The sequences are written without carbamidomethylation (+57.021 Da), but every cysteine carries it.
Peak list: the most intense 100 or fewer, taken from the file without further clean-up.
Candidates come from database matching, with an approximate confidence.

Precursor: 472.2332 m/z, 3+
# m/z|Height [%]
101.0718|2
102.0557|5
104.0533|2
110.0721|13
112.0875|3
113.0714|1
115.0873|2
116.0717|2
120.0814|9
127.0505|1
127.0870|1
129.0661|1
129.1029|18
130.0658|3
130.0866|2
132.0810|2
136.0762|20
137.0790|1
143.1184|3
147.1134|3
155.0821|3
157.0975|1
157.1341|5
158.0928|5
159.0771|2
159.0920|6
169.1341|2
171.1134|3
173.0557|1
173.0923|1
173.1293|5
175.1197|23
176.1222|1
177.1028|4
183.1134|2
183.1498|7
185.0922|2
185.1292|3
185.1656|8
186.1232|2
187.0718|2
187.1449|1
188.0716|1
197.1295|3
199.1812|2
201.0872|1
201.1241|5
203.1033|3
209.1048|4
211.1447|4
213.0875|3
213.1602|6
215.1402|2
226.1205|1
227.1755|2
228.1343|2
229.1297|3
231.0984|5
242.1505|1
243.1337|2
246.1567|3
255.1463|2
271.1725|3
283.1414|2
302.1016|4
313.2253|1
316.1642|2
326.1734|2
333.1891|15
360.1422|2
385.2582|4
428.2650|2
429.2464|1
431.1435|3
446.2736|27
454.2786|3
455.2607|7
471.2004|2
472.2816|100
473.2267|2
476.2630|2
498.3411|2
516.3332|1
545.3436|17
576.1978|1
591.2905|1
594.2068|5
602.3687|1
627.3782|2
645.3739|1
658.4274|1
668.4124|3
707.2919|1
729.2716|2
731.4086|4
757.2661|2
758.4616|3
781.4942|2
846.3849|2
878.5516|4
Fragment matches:
102.0557 → immonium E
112.0875 → immonium R-NH3
136.0762 → immonium Y
137.0790 → immonium Y 13C
158.0928 → y1-NH3
175.1197 → y1
176.1222 → y1 13C
229.1297 → y2-NH3
246.1567 → y2
302.1016 → int N(deam)GE
316.1642 → y3-NH3
333.1891 → y3
428.2650 → y4-H2O
429.2464 → y4-NH3
431.1435 → int N(deam)GEE
446.2736 → y4
545.3436 → y5
576.1978 → b5-H2O
594.2068 → b5
658.4274 → y6
729.2716 → a6
757.2661 → b6
Assignment: YN(deam)GEEYLVLSAR, probability 0.95
Explained intensity: 30%; Cleavages seen: 7 of 11; Source protein: Co-chaperonin GroES (groS1, A0ABY3Z3U8); Species: Streptomyces rimosus; Measured neutral mass: 1413.678 Da; Order taken from the database: Y1-E5

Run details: The analysed material came from Streptomyces rimosus subsp. rimosus. Sample details: material: cells. Protease used: trypsin. Mass spectrometer: Q Exactive HF. Processing: isotope clusters collapsed and converted to charge 1; other peaks left as measured.